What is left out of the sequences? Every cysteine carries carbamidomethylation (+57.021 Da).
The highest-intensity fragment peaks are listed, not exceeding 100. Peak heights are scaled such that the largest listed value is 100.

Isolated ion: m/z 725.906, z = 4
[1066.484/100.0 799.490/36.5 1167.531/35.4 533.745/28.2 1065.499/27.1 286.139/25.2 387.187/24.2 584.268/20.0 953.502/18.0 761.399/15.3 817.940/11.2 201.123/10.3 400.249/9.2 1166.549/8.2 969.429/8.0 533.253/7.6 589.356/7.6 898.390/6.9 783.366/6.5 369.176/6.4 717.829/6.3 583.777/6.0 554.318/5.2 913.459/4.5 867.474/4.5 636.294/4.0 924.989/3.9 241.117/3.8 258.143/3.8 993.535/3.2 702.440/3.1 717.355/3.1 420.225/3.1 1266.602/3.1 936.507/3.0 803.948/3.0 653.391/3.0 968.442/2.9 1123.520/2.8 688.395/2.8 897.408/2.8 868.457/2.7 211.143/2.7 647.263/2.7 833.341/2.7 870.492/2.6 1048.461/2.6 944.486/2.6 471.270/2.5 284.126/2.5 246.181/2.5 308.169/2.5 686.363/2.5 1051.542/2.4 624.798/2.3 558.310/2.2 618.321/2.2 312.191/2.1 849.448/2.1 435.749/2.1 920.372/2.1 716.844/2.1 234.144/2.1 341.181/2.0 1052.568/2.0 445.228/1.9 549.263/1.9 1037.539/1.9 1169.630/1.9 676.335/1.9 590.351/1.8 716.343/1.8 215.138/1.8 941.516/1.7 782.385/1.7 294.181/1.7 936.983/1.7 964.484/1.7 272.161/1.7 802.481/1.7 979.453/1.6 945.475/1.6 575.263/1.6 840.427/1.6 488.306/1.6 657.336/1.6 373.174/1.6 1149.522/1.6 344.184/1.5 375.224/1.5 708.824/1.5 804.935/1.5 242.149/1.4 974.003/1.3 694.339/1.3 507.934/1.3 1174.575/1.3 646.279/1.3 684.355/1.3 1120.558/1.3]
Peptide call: AVHHLQLAALDSHGAIVDGPVPITIEVK, almost certain
Modified residues: none
Molecular formula: C131H214N36O38
Calculated mass: 2899.5920 Da
Bond coverage: 18 of 27
Protein: Cadherin-17 (Cdh17, Q9R100)
Neutral mass: 2899.595 Da
Residues whose order the peaks leave open: A1-H3, L7-A8, L10-D11, S12-A15, P20-V21, V27-K28
Identified fragments: 242.15 is int. GAI, 246.18 is y2, 294.18 is int. PVP, 308.17 is b3, 312.19 is int. PIT, 369.18 is int. VDGP, 375.22 is y3, 387.19 is int. ALDS, 400.25 is y7++, 435.75 is b8++, 445.23 is b4, 471.27 is b9++, 488.31 is y4, 507.93 is b15+++, 554.32 is int. PITIE, 558.31 is b5, 589.36 is y5, 686.36 is b6, 702.44 is y6, 717.36 is b14-NH3++, 761.40 is b15++, 799.49 is y7, 817.94 is b16++, 867.47 is b17++, 870.49 is b8, 924.99 is b18++, 941.52 is b9, 944.49 is b19-H2O++, 953.50 is b19++, 1051.54 is b21++, 1169.63 is b11

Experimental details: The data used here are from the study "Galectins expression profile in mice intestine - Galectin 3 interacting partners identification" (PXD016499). The sample was sourced from Mus musculus. Protein digestion was performed with trypsin. The fragments were produced by HCD.